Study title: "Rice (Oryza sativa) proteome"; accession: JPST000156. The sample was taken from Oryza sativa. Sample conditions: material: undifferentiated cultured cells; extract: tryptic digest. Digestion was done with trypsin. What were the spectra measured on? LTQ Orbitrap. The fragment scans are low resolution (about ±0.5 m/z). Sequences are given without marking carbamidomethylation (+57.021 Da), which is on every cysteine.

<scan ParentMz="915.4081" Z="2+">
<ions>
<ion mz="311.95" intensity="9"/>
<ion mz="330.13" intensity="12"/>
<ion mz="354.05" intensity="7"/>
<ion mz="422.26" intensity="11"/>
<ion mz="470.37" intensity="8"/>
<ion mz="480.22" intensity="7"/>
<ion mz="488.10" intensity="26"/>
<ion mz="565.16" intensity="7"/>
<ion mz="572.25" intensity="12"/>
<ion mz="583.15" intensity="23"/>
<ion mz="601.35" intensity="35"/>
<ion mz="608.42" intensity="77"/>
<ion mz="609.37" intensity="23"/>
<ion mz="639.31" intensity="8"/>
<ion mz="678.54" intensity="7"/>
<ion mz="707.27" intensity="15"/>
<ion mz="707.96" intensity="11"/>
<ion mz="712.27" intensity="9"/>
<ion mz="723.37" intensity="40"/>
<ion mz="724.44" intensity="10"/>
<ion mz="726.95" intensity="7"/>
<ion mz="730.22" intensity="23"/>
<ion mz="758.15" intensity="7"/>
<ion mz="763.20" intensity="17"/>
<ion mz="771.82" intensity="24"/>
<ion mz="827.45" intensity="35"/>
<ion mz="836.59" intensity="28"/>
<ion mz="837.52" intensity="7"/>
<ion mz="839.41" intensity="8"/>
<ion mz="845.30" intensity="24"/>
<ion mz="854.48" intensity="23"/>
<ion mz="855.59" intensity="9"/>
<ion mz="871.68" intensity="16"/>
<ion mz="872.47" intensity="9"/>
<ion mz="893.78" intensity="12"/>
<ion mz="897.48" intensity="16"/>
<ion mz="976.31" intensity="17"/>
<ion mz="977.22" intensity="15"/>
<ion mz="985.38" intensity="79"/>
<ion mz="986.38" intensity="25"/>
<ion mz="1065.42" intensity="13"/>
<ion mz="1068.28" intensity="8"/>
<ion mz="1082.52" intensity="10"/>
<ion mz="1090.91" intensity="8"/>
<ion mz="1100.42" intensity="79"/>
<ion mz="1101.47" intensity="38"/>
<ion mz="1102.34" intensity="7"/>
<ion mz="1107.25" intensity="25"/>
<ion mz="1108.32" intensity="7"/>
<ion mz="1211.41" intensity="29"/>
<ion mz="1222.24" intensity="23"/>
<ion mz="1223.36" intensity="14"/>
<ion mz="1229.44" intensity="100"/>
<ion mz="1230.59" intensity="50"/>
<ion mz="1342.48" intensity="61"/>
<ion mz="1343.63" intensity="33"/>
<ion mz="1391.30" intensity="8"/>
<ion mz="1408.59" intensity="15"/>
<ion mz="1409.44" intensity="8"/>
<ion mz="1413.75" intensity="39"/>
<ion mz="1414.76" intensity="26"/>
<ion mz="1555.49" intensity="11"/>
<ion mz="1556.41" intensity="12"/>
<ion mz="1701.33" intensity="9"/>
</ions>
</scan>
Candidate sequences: {"SAEEALEDMMDWFKK": "almost certain, 99%"}
PTMs: none
Formula: C80H120N18O27S2
Precursor mass error: +0.3 ppm
Bond coverage: 13 of 14
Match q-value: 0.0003
Organism: Oryza sativa
Stretches of unproven order: none
Peak annotations: y3 at 422.26 | b5 at 488.10 | b6-H2O at 583.15 | b6 at 601.35 | y4 at 608.42 | y4 M+1 at 609.37 | y11++ at 707.27 | b7-H2O at 712.27 | y5 at 723.37 | y5 M+1 at 724.44 | b7 at 730.22 | y12++ at 771.82 | y13-H2O++ or b8-H2O at 827.45 | y13++ at 836.59 | b8 at 845.30 | y6 at 854.48 | y6 M+1 at 855.59 | y14++ at 871.68 | b9 at 976.31 | y7 at 985.38 | y7 M+1 at 986.38 | y8 at 1100.42 | y8 M+1 at 1101.47 | b10 at 1107.25 | b10 M+1 at 1108.32 | y9-H2O at 1211.41 | b11 at 1222.24 | b11 M+1 at 1223.36 | y9 at 1229.44 | y9 M+1 at 1230.59 | y10 at 1342.48 | y10 M+1 at 1343.63 | b12 at 1408.59 | b12 M+1 at 1409.44 | y11 at 1413.75 | y11 M+1 at 1414.76 | b13 at 1555.49 | b13 M+1 at 1556.41